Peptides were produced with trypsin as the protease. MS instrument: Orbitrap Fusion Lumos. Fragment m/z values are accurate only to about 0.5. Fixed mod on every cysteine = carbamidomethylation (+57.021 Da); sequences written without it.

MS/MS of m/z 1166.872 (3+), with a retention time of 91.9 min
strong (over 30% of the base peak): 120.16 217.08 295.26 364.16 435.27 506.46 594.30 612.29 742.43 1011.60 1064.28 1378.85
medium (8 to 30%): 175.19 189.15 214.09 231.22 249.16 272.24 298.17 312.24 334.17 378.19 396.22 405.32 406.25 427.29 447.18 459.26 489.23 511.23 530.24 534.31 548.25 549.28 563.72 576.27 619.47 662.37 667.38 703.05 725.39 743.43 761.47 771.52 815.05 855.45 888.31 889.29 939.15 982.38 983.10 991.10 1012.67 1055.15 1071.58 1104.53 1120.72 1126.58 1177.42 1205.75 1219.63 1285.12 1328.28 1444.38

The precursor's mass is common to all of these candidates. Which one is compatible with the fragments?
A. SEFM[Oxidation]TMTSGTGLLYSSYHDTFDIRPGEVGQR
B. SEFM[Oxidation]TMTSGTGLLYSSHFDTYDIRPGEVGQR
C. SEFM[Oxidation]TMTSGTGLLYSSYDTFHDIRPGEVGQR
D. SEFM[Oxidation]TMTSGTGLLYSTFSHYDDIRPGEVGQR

D, which is SEFM[Oxidation]TMTSGTGLLYSTFSHYDDIRPGEVGQR. b and y ions matched in the spectrum: 22 for A, 23 for B, 22 for C and 25 for D.

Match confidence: 98%
Fragment ions: 175.19 y1, 459.26 y4, 742.43 y7, 1011.60 y9, 506.46 y9^2+, 1126.58 y10, 703.05 y12^2+, 771.52 y13^2+, 815.05 y14^2+, 939.15 y16^2+, 982.38 y17^2+, 1064.28 y18^2+, 1177.42 y20^2+, 1205.75 y21^2+, 1285.12 y23^2+, 1328.28 y24^2+, 1378.85 y25^2+, 1444.38 y26^2+, 217.08 b2, 364.16 b3, 511.23 b4, 612.29 b5, 1055.15 y18-18^2+, 594.30 b5-18, 189.15 a2, 725.39 y7-17 or b6-18, 1120.72 y19^2+ or b20-18^2+, 120.16 imm(F), 743.43 y7 isotope, 1012.67 y9 isotope